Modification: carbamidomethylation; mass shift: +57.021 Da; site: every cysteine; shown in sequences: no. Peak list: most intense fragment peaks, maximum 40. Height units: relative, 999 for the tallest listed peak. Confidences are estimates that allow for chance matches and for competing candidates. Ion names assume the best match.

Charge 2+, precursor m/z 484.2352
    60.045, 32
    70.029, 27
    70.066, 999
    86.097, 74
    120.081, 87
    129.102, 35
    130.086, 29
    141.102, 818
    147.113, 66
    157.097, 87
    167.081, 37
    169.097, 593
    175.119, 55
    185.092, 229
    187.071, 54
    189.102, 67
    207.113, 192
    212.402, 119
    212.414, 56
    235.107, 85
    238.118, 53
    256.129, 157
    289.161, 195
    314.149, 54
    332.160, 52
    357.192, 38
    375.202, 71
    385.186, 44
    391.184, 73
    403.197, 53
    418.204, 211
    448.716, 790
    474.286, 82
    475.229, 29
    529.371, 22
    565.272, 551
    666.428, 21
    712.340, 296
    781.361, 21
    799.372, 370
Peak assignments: 175.119 (y1); 289.161 (y2); 418.204 (y3); 565.272 (y4); 712.340 (y5); 799.372 (y6); 448.716 (y7 2+); 169.097 (b2); 256.129 (b3); 403.197 (b4); 781.361 (y6-H2O); 391.184 (y6-H2O 2+); 238.118 (b3-H2O); 385.186 (b4-H2O); 141.102 (a2); 375.202 (a4); 475.229 (precursor-H2O 2+); 157.097 (int PS-CO); 167.081 (int PS-H2O); 185.092 (int PS); 207.113 (int SF-CO); 235.107 (int SF); 314.149 (int PSF-H2O); 332.160 (int PSF); 60.045 (Imm-S); 70.066 (Imm-P); 120.081 (Imm-F)
Call: APSFFENR (0.99)
Modified residues: none
Cleavages seen: 7 of 7
Order taken from the database: none

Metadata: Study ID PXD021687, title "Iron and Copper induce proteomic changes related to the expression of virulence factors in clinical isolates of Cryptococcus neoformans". The sample originates from Cryptococcus neoformans VNI. Experimental condition: strain: clinical isolate 2807 (VNI); material: cytoplasmic protein extract of yeast cells; medium: minimal medium. The peptides result from digestion with trypsin. The peptides were measured on Q Exactive HF.